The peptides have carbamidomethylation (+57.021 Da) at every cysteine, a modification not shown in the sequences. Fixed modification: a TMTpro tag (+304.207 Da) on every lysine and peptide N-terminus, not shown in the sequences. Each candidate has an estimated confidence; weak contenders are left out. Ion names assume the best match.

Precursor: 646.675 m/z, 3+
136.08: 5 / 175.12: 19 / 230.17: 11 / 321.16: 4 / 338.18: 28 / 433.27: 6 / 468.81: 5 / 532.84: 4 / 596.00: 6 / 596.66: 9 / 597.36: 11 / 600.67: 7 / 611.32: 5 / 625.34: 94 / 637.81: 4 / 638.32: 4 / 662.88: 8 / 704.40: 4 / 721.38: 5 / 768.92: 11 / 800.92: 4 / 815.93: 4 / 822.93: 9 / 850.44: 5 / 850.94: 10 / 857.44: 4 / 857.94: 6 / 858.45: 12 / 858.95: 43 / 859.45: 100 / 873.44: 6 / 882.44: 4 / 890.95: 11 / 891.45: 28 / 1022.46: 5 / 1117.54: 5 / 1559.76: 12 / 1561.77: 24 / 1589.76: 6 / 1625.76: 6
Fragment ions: {"625.34": "p-CH4SO+++", "338.18": "y2", "175.12": "y1", "597.36": "b5++", "662.88": "b6++", "873.44": "b9-H2O++", "433.27": "b1", "468.81": "b3++", "136.08": "imm. Y", "321.16": "y2-NH3", "532.84": "b4++", "800.92": "b8++"}
Putative peptide: QAKQEMM[Oxidation]EYR
Match probability: 80%
Also possible: QAKQEM[Oxidation]MEYR 15%
Taxon: Mus musculus; Observed mass: 1937.003 Da

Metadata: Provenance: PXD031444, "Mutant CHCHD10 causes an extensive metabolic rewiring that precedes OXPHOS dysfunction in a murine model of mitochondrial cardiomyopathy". The sample comes from Mus musculus. The sample: material: heart. Protease for the digest: trypsin. Instrument and fragmentation method: Orbitrap Fusion Lumos, HCD.